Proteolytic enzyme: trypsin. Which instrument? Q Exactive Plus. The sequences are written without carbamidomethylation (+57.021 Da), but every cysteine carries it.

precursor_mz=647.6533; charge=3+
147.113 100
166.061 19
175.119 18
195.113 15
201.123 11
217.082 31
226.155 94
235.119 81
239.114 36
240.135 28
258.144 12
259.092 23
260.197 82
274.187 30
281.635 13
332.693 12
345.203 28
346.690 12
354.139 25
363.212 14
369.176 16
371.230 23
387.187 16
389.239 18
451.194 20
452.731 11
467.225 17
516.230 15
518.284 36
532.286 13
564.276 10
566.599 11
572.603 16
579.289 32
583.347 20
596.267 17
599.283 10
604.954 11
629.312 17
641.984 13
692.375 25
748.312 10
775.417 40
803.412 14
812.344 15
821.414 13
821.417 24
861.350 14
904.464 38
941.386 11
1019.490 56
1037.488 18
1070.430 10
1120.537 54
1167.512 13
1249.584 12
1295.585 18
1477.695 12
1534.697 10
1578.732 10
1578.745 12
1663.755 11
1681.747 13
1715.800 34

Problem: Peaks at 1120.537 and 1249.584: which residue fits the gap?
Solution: Gap 129.047: glutamate (E), residue mass 129.043.

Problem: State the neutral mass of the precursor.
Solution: Mass (neutral) 1939.938 Da, computed as (m/z − 1.00728) × 3.

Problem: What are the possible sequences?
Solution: KPHTDLETDEEKEELK
How sure: 99%

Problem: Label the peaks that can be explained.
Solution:
mz,ion
147.113,y1+
217.082,int. TD
226.155,b2+
235.119,int. PH
239.114,int. HT
240.135,int. EK-H2O
258.144,int. EK
259.092,int. EE
260.197,y2+
281.635,b5-NH3++
345.203,b3-H2O+
346.690,b6++
354.139,int. HTD
363.212,b3+
369.176,int. EEK-H2O
371.230,y3-H2O+
387.187,int. EEK
389.239,y3+
451.194,int. PHTD
452.731,y7++
467.225,int. HTDL
516.230,int. EEKE
518.284,y4+
564.276,int. PHTDL
572.603,y14+++
579.289,b5+
604.954,y15+++
641.984,prec-NH3+++
692.375,b6+
775.417,y6+
803.412,b7-H2O+
821.414,b7+
904.464,y7+
1019.490,y8+
1037.488,b9+
1120.537,y9+
1249.584,y10+
1295.585,b11+
1477.695,y12+
1534.697,b13-H2O+
1578.732,y13+
1663.755,b14-H2O+
1681.747,b14+
1715.800,y14+